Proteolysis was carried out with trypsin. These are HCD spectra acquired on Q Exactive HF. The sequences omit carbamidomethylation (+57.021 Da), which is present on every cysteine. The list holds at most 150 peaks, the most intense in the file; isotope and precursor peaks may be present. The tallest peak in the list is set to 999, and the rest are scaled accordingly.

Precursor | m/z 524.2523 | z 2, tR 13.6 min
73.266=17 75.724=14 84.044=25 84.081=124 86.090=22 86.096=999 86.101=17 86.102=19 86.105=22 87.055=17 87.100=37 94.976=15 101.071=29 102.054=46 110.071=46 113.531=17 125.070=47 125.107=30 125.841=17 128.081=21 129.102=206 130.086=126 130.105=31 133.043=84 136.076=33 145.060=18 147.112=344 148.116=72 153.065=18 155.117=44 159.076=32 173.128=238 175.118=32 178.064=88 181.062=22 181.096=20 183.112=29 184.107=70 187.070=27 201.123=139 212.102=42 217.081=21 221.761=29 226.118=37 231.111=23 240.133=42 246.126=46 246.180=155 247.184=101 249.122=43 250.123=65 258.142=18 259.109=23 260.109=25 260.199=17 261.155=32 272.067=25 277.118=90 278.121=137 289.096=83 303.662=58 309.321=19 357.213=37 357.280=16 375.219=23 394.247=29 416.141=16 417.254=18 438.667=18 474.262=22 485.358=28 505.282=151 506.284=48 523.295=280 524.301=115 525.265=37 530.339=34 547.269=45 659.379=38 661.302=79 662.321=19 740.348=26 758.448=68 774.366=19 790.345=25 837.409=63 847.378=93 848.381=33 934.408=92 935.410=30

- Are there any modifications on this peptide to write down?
  Nope.

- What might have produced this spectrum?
  LSGENGDEVK
Reliability: 99%

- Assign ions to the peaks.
  immonium E-H2O: 84.044
immonium K-NH3: 84.081
immonium L/I: 86.096
immonium N: 87.055
immonium E: 102.054
y1-H2O: 129.102
y1-NH3: 130.086
y1-H2O 13C: 130.105
internal SG: 145.060
y1: 147.112
y1 13C: 148.116
internal GE-CO: 159.076
a2: 173.128
b2-H2O: 183.112
internal GE: 187.070
b2: 201.123
b3-H2O: 240.133
y2: 246.180
b3: 258.142
y3-H2O: 357.213
y3: 375.219
internal ENGD: 416.141
y5: 547.269
y7: 790.345
y8: 847.378
y8 13C: 848.381
y9: 934.408
y9 13C: 935.410

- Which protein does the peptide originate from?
  Cytochrome c oxidase assembly factor 1 homolog (COA1, Q9GZY4, Homo sapiens), residues 135 to 144.

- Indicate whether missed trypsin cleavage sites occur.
  Zero.